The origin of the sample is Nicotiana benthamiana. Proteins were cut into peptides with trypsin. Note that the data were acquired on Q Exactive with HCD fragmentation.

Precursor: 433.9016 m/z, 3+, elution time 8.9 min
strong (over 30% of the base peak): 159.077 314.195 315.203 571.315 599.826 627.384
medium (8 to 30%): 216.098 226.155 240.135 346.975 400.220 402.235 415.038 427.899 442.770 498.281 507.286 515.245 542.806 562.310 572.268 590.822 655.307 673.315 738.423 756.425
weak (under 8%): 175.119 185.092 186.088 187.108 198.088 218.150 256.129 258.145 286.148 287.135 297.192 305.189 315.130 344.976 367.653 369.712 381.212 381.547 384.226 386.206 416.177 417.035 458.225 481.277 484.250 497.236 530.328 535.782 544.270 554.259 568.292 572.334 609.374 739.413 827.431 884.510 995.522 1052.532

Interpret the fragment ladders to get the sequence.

The precursor ion (m/z 433.9016, charge 3+) has a neutral mass of 1298.683 Da.

In the y series, reading runs from the C-terminus and begins at water plus a proton (19.018):
y2 218.150: +199.132 = possibly A + K
y3 315.203: +97.053 = P
y4 402.235: +87.032 = S
y5 530.328: +128.093 = K
y6 627.384: +97.056 = P
y7 756.425: +129.041 = E
Final y -> MH+: 543.27 = a gap of unknown composition

From the N-terminus, the b series, with one proton (1.007) as its origin:
b1 159.077: +158.070 = T with the terminal +57.02
b2 216.098: +57.021 = G
b3 287.135: +71.037 = A
b4 416.177: +129.042 = E
b5 544.270: +128.093 = K
b6 673.315: +129.045 = E

These steps get as far as (+57.02)-TGAEKEPKSP[199.132 Da], leaving the gaps open.

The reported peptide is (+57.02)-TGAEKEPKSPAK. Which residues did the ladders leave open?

199.132 = AK (calculated 199.132)
The whole peptide comes to 1298.683 Da, against 1298.683 measured.

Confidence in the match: 0.85
Peaks accounted for:
159.077  b1
185.092  SP internal
198.088  b2-H2O
216.098  b2
218.150  y2
226.155  PK internal
240.135  EK-H2O internal
256.129  SPA internal
258.145  EK internal
287.135  b3
297.192  y3-H2O
305.189  y6-H2O^2+
314.195  y6^2+
315.203  y3
369.712  y7-H2O^2+
381.212  y11^3+
381.547  y11^3+ isotope
384.226  y4-H2O
386.206  GAEK internal
402.235  y4
416.177  b4
427.899  precursor-H2O^3+
458.225  AEKE internal
481.277  PKSPA internal
484.250  b9-H2O^2+
498.281  y9-H2O^2+
507.286  y9^2+
530.328  y5
542.806  y10^2+
544.270  b5
562.310  y11-H2O^2+
568.292  b11-H2O^2+
571.315  y11^2+
609.374  y6-H2O
627.384  y6
655.307  b6-H2O
673.315  b6
756.425  y7